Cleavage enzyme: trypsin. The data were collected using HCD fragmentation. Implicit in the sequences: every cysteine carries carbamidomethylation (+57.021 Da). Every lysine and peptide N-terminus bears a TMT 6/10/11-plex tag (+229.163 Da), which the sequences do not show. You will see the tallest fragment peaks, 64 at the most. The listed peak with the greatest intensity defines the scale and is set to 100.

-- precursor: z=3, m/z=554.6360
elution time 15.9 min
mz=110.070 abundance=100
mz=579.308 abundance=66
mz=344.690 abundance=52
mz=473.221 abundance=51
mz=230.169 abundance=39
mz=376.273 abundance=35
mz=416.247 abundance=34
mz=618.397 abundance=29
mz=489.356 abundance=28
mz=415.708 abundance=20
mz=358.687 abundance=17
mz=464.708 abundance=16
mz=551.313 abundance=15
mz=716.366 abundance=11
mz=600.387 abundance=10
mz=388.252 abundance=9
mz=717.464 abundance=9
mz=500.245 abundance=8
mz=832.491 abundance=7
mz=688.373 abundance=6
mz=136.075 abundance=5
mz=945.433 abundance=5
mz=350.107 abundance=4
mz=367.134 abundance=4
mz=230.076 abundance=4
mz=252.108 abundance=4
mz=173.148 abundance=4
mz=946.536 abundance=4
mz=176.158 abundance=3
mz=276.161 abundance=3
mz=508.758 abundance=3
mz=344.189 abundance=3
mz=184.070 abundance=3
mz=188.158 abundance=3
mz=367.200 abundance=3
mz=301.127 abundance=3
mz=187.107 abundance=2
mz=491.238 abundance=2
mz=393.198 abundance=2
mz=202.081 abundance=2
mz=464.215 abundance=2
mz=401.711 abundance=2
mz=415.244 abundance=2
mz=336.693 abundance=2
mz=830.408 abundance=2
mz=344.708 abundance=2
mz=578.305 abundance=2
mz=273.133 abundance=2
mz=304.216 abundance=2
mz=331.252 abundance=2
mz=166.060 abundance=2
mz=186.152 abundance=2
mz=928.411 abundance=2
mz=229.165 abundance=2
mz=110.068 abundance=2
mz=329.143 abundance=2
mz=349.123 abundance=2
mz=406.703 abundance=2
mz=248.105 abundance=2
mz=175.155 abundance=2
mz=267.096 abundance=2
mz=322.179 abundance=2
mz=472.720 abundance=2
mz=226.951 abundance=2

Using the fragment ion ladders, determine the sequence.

A precursor at m/z 554.6360 with charge 3+ means a neutral mass of 1660.886 Da.

y series (read from the C-terminus; start 19.018, water plus a proton):
y1 376.273: +357.255 = K(+229.16)
y2 489.356: +113.083 = L/I
y3 618.397: +129.041 = E
y4 717.464: +99.067 = V
y5 832.491: +115.027 = D
y6 946.536: +114.045 = N
Intact peptide (MH+) less the final y ion: 715.36 = residues not identified by this step

b ladder, starting at 1.007 for a proton, read from the N-terminus:
b1 416.247: +415.240 = W with the terminal +229.16
b2 579.308: +163.061 = Y
b3 716.366: +137.058 = H
b4 830.408: +114.042 = N
b5 945.433: +115.025 = D

The matching sequence is WYHNDVELK, which has a calculated mass of 1660.898 Da. Telling L from I takes more than these masses.

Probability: 99%
Matched peaks: 110.070 is imm(H) | 136.075 is imm(Y) | 202.081 is ND-CO internal | 230.076 is ND internal | 230.169 is cleaved tag | 252.108 is HN internal | 273.133 is YH-CO internal | 301.127 is YH internal | 329.143 is NDV internal | 358.687 is b(3)(2+) | 367.134 is HND internal | 376.273 is y(1) | 388.252 is a(1) | 406.703 is b(4)-H2O(2+) | 415.708 is b(4)(2+) | 416.247 is b(1) | 464.215 is b(5)-H2O(2+) | 464.708 is b(5)-NH3(2+) | 473.221 is b(5)(2+) | 489.356 is y(2) | 551.313 is a(2) | 579.308 is b(2) | 600.387 is y(3)-H2O | 618.397 is y(3) | 688.373 is a(3) | 716.366 is b(3) | 717.464 is y(4) | 830.408 is b(4) | 832.491 is y(5) | 928.411 is b(5)-NH3 | 945.433 is b(5) | 946.536 is y(6)